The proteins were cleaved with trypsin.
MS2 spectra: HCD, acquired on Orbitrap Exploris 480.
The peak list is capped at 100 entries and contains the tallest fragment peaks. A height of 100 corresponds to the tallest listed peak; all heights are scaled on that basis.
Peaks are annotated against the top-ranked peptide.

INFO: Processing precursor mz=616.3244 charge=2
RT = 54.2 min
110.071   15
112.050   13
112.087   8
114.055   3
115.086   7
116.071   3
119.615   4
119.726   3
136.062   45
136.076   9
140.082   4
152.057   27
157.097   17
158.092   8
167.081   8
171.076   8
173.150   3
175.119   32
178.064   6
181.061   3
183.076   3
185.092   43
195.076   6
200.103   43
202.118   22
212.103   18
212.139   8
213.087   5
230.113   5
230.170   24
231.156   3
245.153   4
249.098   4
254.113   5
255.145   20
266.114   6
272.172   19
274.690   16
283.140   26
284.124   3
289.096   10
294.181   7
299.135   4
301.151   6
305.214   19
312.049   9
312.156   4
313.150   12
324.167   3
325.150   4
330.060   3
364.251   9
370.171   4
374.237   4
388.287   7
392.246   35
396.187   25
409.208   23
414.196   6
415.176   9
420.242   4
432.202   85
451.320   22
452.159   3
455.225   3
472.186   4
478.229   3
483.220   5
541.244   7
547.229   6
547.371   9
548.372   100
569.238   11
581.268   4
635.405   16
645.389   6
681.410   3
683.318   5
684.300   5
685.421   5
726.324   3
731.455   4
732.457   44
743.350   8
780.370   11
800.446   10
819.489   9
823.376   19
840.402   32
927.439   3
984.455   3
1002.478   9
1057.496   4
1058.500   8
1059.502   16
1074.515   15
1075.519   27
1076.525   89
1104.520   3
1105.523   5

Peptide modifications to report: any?
Yes, as follows: a TMTpro tag on the N-terminus and carbamidomethylation on C6.

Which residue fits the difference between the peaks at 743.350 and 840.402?
Delta = 97.052; match: proline (P) (residue mass 97.053).

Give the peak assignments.
432.202 y3, 392.246 b1, 840.402 y7, 175.119 y1, 409.208 internal PPVD, 255.145 y2-NH3, 272.172 y2, 305.214 tag ion, 823.376 y7-NH3, 569.238 internal PPVDC(+57.02), 800.446 b5, 364.251 a1, 415.176 y3-NH3, 158.092 y1-NH3, 743.350 y6, 112.087 imm R-NH3, 294.181 internal PPV, 547.229 y4, 685.421 b4, 472.186 internal PVDC(+57.02), 312.156 internal PVD, 726.324 y6-NH3

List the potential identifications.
{"(+304.21)-SPPVDC(+57.02)PR": "99%"}

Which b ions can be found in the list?
b1, b4 and b5.